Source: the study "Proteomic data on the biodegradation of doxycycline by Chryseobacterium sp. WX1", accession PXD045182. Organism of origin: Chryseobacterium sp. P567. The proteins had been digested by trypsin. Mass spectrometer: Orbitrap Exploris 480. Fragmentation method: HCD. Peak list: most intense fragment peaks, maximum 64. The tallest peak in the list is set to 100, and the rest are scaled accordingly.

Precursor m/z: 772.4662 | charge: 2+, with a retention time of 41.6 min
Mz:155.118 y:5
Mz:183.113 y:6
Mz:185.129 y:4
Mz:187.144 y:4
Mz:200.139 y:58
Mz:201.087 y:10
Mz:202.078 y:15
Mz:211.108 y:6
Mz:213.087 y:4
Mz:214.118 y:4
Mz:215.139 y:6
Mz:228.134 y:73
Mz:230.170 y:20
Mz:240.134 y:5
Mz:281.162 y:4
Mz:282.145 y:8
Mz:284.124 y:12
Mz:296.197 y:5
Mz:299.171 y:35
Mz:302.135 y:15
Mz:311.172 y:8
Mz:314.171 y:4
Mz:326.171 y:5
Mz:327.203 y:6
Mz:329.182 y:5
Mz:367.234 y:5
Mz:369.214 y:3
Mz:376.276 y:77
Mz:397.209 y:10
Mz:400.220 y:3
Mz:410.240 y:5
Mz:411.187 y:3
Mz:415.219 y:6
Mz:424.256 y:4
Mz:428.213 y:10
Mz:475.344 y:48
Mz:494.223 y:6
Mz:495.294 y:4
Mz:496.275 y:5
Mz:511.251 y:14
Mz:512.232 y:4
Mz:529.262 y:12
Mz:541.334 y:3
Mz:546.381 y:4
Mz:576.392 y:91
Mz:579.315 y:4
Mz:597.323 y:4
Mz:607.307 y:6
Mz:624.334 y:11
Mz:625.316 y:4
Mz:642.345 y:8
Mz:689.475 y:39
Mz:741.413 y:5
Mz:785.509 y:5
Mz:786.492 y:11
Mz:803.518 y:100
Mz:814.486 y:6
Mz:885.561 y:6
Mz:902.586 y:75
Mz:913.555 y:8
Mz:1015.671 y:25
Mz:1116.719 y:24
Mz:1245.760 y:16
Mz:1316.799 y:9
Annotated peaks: 376.276 is y1 +K[TMT6plex], 475.344 is y2 +V, 576.392 is y3 +T, 689.475 is y4 +L, 803.518 is y5 +N, 902.586 is y6 +V, 1015.671 is y7 +L, 1116.719 is y8 +T, 1245.760 is y9 +E, 1316.799 is y10 +A, 228.134 is b2 +NL, 299.171 is b3 +A, 428.213 is b4 +E, 529.262 is b5 +T, 642.345 is b6 +L, 741.413 is b7 +V, 785.509 is y5-H2O, 786.492 is y5-NH3, 885.561 is y6-NH3, 211.108 is b2-NH3, 281.162 is b3-H2O, 282.145 is b3-NH3, 411.187 is b4-NH3, 511.251 is b5-H2O, 512.232 is b5-NH3, 624.334 is b6-H2O, 625.316 is b6-NH3, 200.139 is a2, 400.220 is a4, 185.129 is internal LA, 187.144 is internal TL-CO, 201.087 is internal AE, 214.118 is internal VN, 215.139 is internal TL, 284.124 is internal AET-H2O, 302.135 is internal AET, 311.172 is internal NLT-H2O, 314.171 is internal LAE, 327.203 is internal LVN, 329.182 is internal NLT, 415.219 is internal LAET, 230.170 is cleaved tag
Potential peptides:
1. NLAETLVNLTVK[TMT6plex] (0.99)
PTMs: a TMT 6/10/11-plex tag on K12
Monoisotopic mass: 1542.9184 Da
Neutral mass: 1542.918 Da
Stretches of unproven order: N1-L2